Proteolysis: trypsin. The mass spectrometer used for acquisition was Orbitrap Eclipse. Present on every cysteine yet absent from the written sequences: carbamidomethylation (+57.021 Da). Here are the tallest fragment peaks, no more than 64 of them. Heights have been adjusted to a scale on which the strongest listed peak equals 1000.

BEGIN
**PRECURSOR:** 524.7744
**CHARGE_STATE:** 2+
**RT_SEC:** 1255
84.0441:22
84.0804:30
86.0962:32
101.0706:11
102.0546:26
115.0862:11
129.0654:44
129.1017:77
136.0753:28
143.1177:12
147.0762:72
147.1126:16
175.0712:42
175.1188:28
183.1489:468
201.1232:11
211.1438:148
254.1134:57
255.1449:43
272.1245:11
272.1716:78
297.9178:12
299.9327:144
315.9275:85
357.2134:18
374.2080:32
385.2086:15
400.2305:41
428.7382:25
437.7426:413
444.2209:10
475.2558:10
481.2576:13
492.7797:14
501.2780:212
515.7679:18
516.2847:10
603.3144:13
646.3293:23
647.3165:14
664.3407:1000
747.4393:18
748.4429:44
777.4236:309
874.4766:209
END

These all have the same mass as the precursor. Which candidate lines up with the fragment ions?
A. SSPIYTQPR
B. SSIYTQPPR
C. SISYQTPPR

It's A: SSPIYTQPR. b and y ion matches: 12 for A, 6 for B and 4 for C.

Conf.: 99%
Fragment annotation:
* 84.0441 = Q-NH3 immonium
* 86.0962 = L/I immonium
* 101.0706 = Q immonium
* 136.0753 = Y immonium
* 147.0762 = a(2)
* 175.0712 = b(2)
* 175.1188 = y(1)
* 183.1489 = internal PI-CO
* 211.1438 = internal PI
* 254.1134 = b(3)-H2O
* 255.1449 = y(2)-NH3
* 272.1245 = b(3)
* 272.1716 = y(2)
* 357.2134 = a(4)
* 374.2080 = internal PIY
* 385.2086 = b(4)
* 400.2305 = y(3)
* 428.7382 = y(7)-H2O++
* 437.7426 = y(7)++
* 475.2558 = internal PIYT
* 481.2576 = y(8)++
* 501.2780 = y(4)
* 515.7679 = parent-H2O++
* 603.3144 = internal PIYTQ
* 646.3293 = y(5)-H2O
* 647.3165 = y(5)-NH3
* 664.3407 = y(5)
* 777.4236 = y(6)
* 874.4766 = y(7)